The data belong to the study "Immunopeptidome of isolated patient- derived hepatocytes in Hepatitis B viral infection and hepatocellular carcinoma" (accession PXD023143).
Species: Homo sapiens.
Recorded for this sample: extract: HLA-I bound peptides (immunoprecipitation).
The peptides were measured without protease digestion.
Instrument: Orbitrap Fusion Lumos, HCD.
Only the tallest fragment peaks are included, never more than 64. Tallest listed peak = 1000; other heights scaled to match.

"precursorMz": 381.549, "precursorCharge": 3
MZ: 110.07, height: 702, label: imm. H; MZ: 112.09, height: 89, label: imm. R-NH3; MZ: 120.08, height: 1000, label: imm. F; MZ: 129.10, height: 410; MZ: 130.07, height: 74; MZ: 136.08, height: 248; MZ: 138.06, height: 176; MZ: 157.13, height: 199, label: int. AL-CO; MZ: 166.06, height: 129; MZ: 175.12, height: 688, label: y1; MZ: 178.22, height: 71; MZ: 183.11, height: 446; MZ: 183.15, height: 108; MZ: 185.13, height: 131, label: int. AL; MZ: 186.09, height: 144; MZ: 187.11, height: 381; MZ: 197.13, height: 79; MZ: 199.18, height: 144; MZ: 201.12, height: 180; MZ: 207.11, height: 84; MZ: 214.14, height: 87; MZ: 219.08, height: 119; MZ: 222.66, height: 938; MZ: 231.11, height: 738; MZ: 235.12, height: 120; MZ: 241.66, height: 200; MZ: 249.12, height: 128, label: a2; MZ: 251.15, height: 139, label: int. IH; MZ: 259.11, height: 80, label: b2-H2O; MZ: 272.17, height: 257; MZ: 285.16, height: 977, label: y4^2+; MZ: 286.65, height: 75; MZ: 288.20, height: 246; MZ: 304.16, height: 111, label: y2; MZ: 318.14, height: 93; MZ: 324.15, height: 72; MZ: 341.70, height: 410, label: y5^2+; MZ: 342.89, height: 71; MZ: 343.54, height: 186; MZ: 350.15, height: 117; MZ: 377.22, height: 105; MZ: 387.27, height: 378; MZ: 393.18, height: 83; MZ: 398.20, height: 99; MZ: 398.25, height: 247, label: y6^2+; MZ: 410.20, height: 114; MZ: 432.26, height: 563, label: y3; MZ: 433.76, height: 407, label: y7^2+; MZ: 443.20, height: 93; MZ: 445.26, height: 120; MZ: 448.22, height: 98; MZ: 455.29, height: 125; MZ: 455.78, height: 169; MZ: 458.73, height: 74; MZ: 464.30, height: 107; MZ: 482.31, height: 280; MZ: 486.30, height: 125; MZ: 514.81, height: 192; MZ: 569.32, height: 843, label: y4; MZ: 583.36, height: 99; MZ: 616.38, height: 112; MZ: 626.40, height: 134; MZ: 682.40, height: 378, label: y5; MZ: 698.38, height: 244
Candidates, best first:
1) EFALIHKER (99%)
PTMs: none | Formula: C52H83N15O14 | Theoretical neutral mass: 1141.6244 Da | Intensity explained: 45% | Backbone bonds with an ion: 7 of 8 | Protein match: Ribose-phosphate pyrophosphokinase 2 (PRPS2, P11908) | Location: 188-196 | Protein's organism: Homo sapiens | Precursor neutral mass: 1141.625 Da | Residues the ladder does not order: E1-F2